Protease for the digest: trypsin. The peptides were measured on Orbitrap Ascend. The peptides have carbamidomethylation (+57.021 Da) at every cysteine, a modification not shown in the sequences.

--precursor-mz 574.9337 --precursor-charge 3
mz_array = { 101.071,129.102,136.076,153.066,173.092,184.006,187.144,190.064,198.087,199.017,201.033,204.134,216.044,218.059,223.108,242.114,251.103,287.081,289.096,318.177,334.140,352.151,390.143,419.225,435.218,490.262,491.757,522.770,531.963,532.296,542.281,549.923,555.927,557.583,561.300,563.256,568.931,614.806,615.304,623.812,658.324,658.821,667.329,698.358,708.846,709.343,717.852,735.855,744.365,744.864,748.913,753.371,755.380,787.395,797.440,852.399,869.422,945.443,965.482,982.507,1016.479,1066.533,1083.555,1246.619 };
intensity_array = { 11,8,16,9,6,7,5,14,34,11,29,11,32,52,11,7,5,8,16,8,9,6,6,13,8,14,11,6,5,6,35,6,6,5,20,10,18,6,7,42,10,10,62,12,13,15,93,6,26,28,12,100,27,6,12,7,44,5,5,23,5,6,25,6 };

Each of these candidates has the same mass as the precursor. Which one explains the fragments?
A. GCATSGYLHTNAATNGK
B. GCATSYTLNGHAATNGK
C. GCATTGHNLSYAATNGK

Which one? B, GCATSYTLNGHAATNGK. Per candidate, the matched b and y ions number 13 for A, 21 for B and 11 for C.

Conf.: 99%
Peak identities: y15^2 (753.371), y14^2 (717.852), y13^2 (667.329), b2 (218.059), y9 (869.422), y12^2 (623.812), y11^2 (542.281), y15-17^2 (744.864), y8 (755.380), y15-18^2 (744.365), y11 (1083.555), y10 (982.507), y6 (561.300), p-18^3 (568.931), imm. Y (136.076), b3 (289.096), y14-17^2 (709.343), y5 (490.262), a2 (190.064), y14-18^2 (708.846), y4 (419.225), y7 (698.358), internal SY-28 (223.108), y10^2 (491.757), y2 (204.134), y13-17^2 (658.821), y13-18^2 (658.324), internal TSY-18 (334.140), y1-18 (129.102), y9^2 (435.218), y3 (318.177), y9-17 (852.399), y12-17^2 (615.304), b4 (390.143), y11-17 (1066.533), internal TSY (352.151), internal AT (173.092), y16^3 (555.927), y12-18^2 (614.806), y12 (1246.619), y10-17 (965.482), internal SY (251.103)